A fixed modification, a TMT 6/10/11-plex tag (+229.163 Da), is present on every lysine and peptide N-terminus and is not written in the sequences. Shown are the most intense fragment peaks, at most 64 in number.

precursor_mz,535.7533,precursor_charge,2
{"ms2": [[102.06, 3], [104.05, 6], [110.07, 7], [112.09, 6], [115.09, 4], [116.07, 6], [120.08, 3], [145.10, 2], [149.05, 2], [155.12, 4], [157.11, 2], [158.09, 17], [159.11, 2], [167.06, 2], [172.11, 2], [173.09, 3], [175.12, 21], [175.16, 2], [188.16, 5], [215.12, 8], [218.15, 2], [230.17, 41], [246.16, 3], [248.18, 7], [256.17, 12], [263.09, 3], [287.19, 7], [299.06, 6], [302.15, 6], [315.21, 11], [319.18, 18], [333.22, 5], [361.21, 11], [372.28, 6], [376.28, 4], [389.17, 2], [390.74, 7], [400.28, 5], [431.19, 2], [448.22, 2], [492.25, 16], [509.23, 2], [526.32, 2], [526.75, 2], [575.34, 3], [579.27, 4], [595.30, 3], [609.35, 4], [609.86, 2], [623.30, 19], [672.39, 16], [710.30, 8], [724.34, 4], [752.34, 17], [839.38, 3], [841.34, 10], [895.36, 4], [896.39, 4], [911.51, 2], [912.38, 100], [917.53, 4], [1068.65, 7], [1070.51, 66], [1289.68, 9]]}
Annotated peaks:
1070.51 → p
230.17 → intact tag
175.12 → y1
623.30 → b3
319.18 → y3
752.34 → b4
158.09 → y1-NH3
492.25 → b2
361.21 → b1
710.30 → y6
215.12 → y2-NH3
104.05 → Imm-M
112.09 → Imm-R-NH3
302.15 → y3-NH3
333.22 → a1
896.39 → b6
579.27 → y5
724.34 → a4
595.30 → a3
839.38 → b5
526.75 → p-H2O^2
431.19 → y4-NH3
448.22 → y4
Proposed peptide: MMMQ(deam)SGR
ID confidence: 99%
Chemical formula: C39[13C]4H76N11[15N]O13S3 | Calculated monoisotopic mass: 1069.4921 Da | Backbone bonds with an ion: 6 of 6 | Precursor neutral mass: 1069.492 Da | Stretches of unproven order: none

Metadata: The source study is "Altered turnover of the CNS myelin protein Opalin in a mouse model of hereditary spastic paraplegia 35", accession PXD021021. Sample organism: Mus musculus. Myelin purified from brain by sucrose gradient; acetone precipitation, DTT reduction, acrylamide alkylation, trypsin digestion, TMTsixplex labelling, OFFGEL fractionation (12 fractions), StageTip desalting; Easy-nLC C18 60 min gradient, Orbitrap Velos HCD top10. Recorded for this sample: material: brain myelin; mixed conditions: wild type and FA2H knockout at 6, 13 and 17 months. Digested with trypsin. Spectrometer: LTQ Orbitrap Velos. These are deconvoluted peaks, so an ion of higher charge, the precursor included, can appear at its 1+ m/z.